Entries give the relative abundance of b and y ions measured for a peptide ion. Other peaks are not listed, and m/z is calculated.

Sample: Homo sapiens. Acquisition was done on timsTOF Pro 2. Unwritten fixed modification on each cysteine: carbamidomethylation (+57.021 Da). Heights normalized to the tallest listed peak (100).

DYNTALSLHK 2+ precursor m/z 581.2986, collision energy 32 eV
484.288;38 [y4]
565.225;100 [b5]
668.409;84 [y6]
769.457;92 [y7]
883.500;83 [y8]

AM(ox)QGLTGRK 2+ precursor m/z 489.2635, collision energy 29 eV
360.235;100 [y3]
461.283;92 [y4]
574.367;47 [y5]
631.389;50 [y6]
675.313;60 [b7]
759.447;61 [y7]

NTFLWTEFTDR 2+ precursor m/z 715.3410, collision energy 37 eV
216.098;74 [b2]
290.146;73 [y2]
363.166;53 [b3]
391.194;36 [y3]
476.250;61 [b4]
538.262;92 [y4]
662.330;91 [b5]
667.305;26 [y5]
768.352;81 [y6]
954.432;100 [y7]
1067.516;37 [y8]
1214.584;45 [y9]

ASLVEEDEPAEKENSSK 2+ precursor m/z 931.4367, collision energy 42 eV
272.160;100 [b3]
435.220;67 [y4]
744.341;45 [b7]
989.490;8 [y9]
1118.532;22 [y10]
1233.559;46 [y11]
1491.645;43 [y13]

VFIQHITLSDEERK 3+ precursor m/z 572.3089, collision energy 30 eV
303.214;53 [y2]
382.183;61 [y6++]
420.242;45 [b7++]
438.725;6 [y7++]
489.249;65 [y8++]
561.299;40 [y4]
614.320;73 [y10++]
676.326;48 [y5]
678.349;48 [y11++]
706.856;13 [b12++]
734.891;71 [y12++]
738.430;65 [b6]
763.358;62 [y6]
808.426;100 [y13++]
876.442;41 [y7]
977.490;54 [y8]
1090.574;22 [y9]
1227.633;45 [y10]

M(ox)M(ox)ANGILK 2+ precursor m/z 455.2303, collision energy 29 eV
260.197;42 [y2]
295.078;100 [b2]
366.115;63 [b3]
537.180;55 [b5]
544.345;77 [y5]
615.382;85 [y6]
650.264;27 [b6]
762.418;100 [y7]
763.348;73 [b7]

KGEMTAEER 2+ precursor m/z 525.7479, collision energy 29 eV
304.162;80 [y2]
433.204;100 [y3]
605.289;32 [y5]
618.292;40 [b6]
736.329;53 [y6]
865.372;39 [y7]

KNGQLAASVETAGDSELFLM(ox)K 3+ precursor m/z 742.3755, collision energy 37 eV
554.301;52 [y4]
612.346;45 [b6]
614.300;47 [y11++]
671.833;100 [b14++]
683.383;44 [b7]
770.416;58 [b8]
796.427;66 [y6]
807.390;10 [y15++]
869.484;58 [b9]
883.459;28 [y7]
963.480;43 [y18++]
998.486;62 [y8]
998.527;44 [b10]
1055.508;74 [y9]
1099.574;30 [b11]
1126.545;43 [y10]
1227.593;36 [y11]
1356.635;58 [y12]

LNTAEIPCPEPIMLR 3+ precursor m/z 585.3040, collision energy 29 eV
642.346;76 [b6]
713.365;72 [y12++]
739.398;53 [b7]
758.423;31 [y6]
763.889;22 [y13++]
820.910;100 [y14++]
855.476;31 [y7]

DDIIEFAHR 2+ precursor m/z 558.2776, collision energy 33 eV
344.145;31 [b3]
383.215;32 [y3]
530.283;56 [y4]
659.326;53 [y5]
733.340;27 [b6]
772.410;100 [y6]
885.494;13 [y7]
941.436;16 [b8]

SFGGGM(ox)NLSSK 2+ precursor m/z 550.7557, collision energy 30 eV
321.177;52 [y3]
406.172;39 [b5]
434.261;39 [y4]
548.304;34 [y5]
667.250;32 [b7]
695.339;41 [y6]
752.361;23 [y7]
809.382;35 [y8]
866.404;100 [y9]